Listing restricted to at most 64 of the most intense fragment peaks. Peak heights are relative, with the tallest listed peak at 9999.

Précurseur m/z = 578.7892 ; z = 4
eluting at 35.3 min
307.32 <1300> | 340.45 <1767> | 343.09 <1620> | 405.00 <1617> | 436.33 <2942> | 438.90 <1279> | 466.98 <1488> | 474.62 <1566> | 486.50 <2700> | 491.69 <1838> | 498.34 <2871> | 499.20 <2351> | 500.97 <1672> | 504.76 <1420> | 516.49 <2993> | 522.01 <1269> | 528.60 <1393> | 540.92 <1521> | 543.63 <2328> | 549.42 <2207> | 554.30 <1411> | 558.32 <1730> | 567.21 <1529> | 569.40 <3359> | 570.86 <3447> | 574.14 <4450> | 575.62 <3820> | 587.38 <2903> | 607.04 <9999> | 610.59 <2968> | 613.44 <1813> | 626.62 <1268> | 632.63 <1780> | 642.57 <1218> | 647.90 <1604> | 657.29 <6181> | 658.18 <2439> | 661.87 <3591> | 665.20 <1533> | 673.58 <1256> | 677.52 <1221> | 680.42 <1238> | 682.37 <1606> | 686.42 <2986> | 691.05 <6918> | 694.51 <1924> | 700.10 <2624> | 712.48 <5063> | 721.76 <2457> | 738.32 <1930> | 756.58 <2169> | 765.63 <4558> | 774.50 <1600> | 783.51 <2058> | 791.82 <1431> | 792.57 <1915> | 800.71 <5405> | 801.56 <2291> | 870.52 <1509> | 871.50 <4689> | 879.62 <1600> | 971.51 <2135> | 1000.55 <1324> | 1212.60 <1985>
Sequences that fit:
#1 GKGVSSPVASETPDEPPKGETSR - high, 99%
Molecular formula: C96H158N28O38 | Mass error: -0.6 ppm | Intensity explained: 44% | Cleavages seen: 13 of 22 | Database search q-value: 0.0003 | From protein: SH3-containing GRB2-like protein 3-interacting protein 1 (SGIP1, A0ABM5G895) | Position in protein: 322-344 | Organism: Pogona vitticeps | Order not shown by the fragments: G1-G3, V4-S6, P13-D14, G19-R23
Peak annotations: 307.32 [b(7) 2+] | 438.90 [y(12) 3+] | 498.34 [b(6)-H2O] | 516.49 [b(6)] | 549.42 [y(5)] | 607.04 [y(11) 2+] | 613.44 [b(7)] | 657.29 [y(12) 2+ or b(14) 2+] | 677.52 [y(6)] | 691.05 [y(20) 3+] | 694.51 [b(8)-H2O] | 712.48 [b(8)] | 721.76 [b(15) 2+ or y(13) 2+] | 765.63 [y(14) 2+] | 774.50 [y(7)] | 783.51 [b(9)] | 800.71 [y(15) 2+] | 870.52 [b(10)] | 871.50 [y(8)] | 1000.55 [y(9)] | 1212.60 [y(11)]

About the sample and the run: This one is from Pogona vitticeps. The protease used was trypsin. Spectrometer: Orbitrap Fusion Lumos. Expect fragment mass errors of up to 0.5 m/z.